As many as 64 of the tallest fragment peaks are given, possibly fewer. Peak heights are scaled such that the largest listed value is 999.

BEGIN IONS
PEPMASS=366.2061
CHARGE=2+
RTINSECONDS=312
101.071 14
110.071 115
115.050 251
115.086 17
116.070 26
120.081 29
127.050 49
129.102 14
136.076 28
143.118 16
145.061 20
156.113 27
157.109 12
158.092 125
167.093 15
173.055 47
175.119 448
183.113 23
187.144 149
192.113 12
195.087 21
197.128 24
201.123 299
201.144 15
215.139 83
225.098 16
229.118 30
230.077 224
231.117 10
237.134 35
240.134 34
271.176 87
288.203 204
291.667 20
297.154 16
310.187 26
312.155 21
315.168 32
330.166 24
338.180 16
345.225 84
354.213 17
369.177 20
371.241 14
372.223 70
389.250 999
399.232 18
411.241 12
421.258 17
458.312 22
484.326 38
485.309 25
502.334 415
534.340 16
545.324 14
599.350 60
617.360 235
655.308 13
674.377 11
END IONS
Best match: GGDITLR, very high
Molecular formula: C30H54N10O11 | Monoisotopic mass: 730.3974 Da | Order not shown by the fragments: none
Identified fragments: 175.119 (y1 +R) | 288.203 (y2 +L) | 389.250 (y3 +T) | 502.334 (y4 +I) | 617.360 (y5 +D) | 674.377 (y6 +G) | 115.050 (b2 +GG) | 230.077 (b3 +D) | 157.109 (y1-H2O) | 158.092 (y1-NH3) | 271.176 (y2-NH3) | 371.241 (y3-H2O) | 372.223 (y3-NH3) | 484.326 (y4-H2O) | 485.309 (y4-NH3) | 599.350 (y5-H2O) | 145.061 (internal GD-CO) | 173.055 (internal GD) | 187.144 (internal IT-CO) | 197.128 (internal IT-H2O) | 201.123 (internal DI-CO) | 215.139 (internal IT) | 229.118 (internal DI) | 312.155 (internal DIT-H2O) | 330.166 (internal DIT)

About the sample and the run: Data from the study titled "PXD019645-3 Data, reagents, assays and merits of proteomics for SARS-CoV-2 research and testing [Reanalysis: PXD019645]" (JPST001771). Cell lysates digested, peptides fractionated into many fractions (possibly stable isotope labelled), analysed by LC-MS/MS on an Orbitrap Fusion Lumos; reanalysed with MaxQuant. Recorded for this sample: material: cells. Proteolysis: trypsin. Source instrument: Orbitrap Fusion Lumos.